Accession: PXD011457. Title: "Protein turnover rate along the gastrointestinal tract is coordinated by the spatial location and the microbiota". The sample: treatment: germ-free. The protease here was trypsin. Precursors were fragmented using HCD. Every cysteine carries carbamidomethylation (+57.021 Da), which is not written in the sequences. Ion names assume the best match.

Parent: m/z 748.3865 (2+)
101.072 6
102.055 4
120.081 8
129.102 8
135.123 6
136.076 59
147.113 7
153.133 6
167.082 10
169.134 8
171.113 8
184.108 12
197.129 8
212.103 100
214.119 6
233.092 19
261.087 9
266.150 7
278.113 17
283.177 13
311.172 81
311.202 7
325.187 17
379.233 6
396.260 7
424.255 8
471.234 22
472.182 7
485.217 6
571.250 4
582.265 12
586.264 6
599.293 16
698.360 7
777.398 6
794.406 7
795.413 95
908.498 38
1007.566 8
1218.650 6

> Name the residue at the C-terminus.
Lysine, written K.

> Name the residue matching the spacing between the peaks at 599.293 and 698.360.
Gap of 99.067 observed, consistent with residue mass 99.068 for valine (V).

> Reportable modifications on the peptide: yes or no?
Affirmative: a heavy SILAC label on K13.

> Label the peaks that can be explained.
- 153.133: y1 +K[Label:13C(6)]
- 311.202: y3 +TG
- 471.234: y4 +C
- 599.293: y5 +Q
- 698.360: y6 +V
- 795.413: y7 +P
- 908.498: y8 +L
- 1007.566: y9 +V
- 1218.650: y11 +PN
- 278.113: b2 +YN
- 135.123: y1-H2O
- 582.265: y5-NH3
- 777.398: y7-H2O
- 261.087: b2-NH3
- 472.182: b4-NH3
- 571.250: b5-NH3
- 169.134: internal PV-CO
- 184.108: internal NP-CO
- 197.129: internal PV
- 212.103: internal NP
- 214.119: internal NV
- 311.172: internal PNV
- 325.187: internal PVQ
- 424.255: internal PNVL
- 485.217: internal PVQC
- 586.264: internal PVQCT
- 101.072: Imm-Q
- 136.076: Imm-Y

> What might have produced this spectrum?
  YNPNVLPVQCTGK[Label:13C(6)] (confidence 0.99)

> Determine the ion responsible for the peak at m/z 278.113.
The peak at m/z 278.113 comes from b2, that is, the first 2 residues (YN), charge 1+.

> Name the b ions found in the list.
b2.